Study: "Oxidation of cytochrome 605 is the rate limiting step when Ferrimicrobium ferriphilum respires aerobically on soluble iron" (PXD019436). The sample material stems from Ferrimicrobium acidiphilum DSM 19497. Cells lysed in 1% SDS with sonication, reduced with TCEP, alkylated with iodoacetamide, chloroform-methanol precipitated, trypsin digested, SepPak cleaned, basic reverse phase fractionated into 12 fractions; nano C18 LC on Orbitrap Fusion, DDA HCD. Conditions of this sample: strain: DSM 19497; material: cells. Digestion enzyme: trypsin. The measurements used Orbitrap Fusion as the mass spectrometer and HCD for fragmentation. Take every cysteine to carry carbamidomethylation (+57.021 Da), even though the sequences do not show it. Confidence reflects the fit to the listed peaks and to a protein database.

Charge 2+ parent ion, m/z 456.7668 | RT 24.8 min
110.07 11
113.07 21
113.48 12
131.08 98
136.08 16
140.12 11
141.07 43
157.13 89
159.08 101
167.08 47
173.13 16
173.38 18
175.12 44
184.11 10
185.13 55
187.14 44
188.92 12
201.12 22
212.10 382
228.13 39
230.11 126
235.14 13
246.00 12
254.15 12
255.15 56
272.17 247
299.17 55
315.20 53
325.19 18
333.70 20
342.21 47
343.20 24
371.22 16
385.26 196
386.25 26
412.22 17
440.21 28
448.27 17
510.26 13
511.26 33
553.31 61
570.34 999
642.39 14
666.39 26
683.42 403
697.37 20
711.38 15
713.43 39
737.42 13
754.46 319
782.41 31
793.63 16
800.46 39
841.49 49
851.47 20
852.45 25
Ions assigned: 175.12 (y1), 272.17 (y2), 385.26 (y3), 570.34 (y5), 683.42 (y6), 342.21 (y6^2), 754.46 (y7), 841.49 (y8), 159.08 (b2), 230.11 (b3), 343.20 (b4), 255.15 (y2-17), 553.31 (y5-17), 666.39 (y6-17), 333.70 (y6-17^2), 141.07 (b2-18), 212.10 (b3-18), 325.19 (b4-18), 440.21 (b5-17), 510.26 (b6-18), 131.08 (a2), 315.20 (a4), 157.13 (internal-AL-28), 185.13 (internal-AL), 228.13 (internal-LN), 299.17 (internal-ALN)
Putative peptide: ASALNALPR
Confidence: 99%
Could also be: none
PTMs: none
Molecular formula: C39H69N13O12
Monoisotopic mass: 911.5189 Da
Mass error: +0.2 ppm
Intensity explained: 85%
Cleavages seen: 7 of 8
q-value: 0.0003
Precursor neutral mass: 911.519 Da
Cleavage: one end was not made by the enzyme